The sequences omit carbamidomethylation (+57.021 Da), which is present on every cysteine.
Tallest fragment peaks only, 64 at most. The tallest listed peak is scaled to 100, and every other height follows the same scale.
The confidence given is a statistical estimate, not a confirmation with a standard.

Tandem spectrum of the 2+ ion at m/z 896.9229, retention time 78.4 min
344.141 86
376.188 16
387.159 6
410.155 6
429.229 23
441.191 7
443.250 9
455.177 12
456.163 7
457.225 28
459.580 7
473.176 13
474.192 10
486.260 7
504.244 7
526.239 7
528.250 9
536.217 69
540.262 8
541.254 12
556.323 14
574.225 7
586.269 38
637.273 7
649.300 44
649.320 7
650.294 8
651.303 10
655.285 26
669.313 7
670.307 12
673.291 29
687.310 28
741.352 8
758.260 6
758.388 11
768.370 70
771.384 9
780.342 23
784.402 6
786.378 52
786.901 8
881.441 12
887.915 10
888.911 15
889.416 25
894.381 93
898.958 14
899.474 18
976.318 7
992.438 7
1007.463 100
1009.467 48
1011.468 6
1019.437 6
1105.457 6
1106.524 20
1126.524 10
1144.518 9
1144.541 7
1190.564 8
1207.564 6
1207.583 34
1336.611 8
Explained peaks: y3 +NSR (376.188) | y4 +C (536.217) | y5 +L (649.300) | y6 +M (780.342) | y7 +N (894.381) | y8 +I (1007.463) | y8^2 (504.244) | y9 +V (1106.524) | y10 +T (1207.583) | y11 +E (1336.611) | b3 +IDD (344.141) | b4 +I (457.225) | b5 +E (586.269) | b6 +T (687.310) | b7 +V (786.378) | b8 +I (899.474) | b10 +NM (1144.541) | y10-17 (1190.564) | b7-18 (768.370) | b8-18 (881.441) | b10-18 (1126.524) | a4 (429.229) | a7 (758.388) | precursor-18^2 (887.915)
Match: IDDIETVINMLCNSR
Posterior probability: 99%
Modifications: only the fixed ones

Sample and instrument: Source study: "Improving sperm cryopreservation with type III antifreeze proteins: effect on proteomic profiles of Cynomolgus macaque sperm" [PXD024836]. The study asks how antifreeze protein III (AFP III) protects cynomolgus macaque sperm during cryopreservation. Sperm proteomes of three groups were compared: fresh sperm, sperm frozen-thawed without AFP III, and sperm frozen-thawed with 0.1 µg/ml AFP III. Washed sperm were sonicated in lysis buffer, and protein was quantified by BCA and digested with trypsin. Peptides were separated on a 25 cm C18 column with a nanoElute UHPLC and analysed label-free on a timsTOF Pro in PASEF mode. The sample was digested using trypsin. Spectrometer: timsTOF Pro.